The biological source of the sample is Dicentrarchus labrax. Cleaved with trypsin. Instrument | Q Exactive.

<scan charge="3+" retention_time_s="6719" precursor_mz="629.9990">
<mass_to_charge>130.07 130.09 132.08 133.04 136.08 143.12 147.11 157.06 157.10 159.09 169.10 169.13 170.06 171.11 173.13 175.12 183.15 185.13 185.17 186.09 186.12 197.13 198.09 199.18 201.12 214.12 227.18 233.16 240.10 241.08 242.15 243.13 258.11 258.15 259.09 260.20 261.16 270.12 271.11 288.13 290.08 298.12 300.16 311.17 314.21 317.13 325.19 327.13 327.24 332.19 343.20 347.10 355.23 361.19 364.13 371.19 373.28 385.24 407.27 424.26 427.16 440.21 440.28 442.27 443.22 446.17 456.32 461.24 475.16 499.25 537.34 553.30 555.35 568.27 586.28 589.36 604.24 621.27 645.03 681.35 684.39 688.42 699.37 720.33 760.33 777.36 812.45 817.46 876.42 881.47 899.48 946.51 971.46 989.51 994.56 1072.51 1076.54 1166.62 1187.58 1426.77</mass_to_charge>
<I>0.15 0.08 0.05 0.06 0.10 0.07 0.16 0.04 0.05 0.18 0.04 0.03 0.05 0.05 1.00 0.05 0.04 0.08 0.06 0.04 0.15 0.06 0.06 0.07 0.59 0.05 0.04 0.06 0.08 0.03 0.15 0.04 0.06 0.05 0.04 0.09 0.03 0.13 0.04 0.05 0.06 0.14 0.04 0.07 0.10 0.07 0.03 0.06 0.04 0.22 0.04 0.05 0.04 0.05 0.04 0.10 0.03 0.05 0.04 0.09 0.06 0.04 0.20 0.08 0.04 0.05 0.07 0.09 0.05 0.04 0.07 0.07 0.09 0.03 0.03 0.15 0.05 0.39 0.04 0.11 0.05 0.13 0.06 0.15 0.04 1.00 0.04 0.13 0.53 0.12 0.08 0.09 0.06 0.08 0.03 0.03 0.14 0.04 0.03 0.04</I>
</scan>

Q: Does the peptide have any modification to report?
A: Yes. To be listed: carbamidomethylation on C14.

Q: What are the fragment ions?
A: y(1) = 147.11; y(3) = 332.19; y(4) = 461.24; y(5) = 621.27; y(6) = 720.33; y(7) = 777.36; y(8) = 876.42; y(9) = 989.51; y(10) = 1076.54; b(2) = 201.12; b(3) = 314.21; b(4) = 385.24; b(5) = 442.27; b(6) = 555.35; b(7) = 684.39; b(8) = 812.45; b(9) = 899.48; y(1)-NH3 = 130.09; y(2)-NH3 = 258.15; y(4)-H2O = 443.22; y(5)-NH3 = 604.24; y(7)-NH3 = 760.33; y(11)-NH3 = 1187.58; b(5)-H2O = 424.26; b(6)-H2O = 537.34; b(9)-H2O = 881.47; b(10)-H2O = 994.56; a(2) = 173.13; int GL-CO = 143.12; int VG = 157.10; int GL = 171.11; int IA = 185.13; int GQ = 186.09; int EQ-H2O = 240.10; int IAG = 242.15; int LE = 243.13; int EQ = 258.11; int C[Carbamidomethyl]E = 290.08; int GLE = 300.16; int GVC[Carbamidomethyl] = 317.13; int C[Carbamidomethyl]EG = 347.10; int IAGL = 355.23; int LEQ = 371.19; int GVC[Carbamidomethyl]E = 446.17; int C[Carbamidomethyl]EGQ = 475.16; Imm-C(cam) = 133.04

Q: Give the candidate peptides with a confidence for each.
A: TVIAGLEQSLVGVC[Carbamidomethyl]EGQK, probability 99%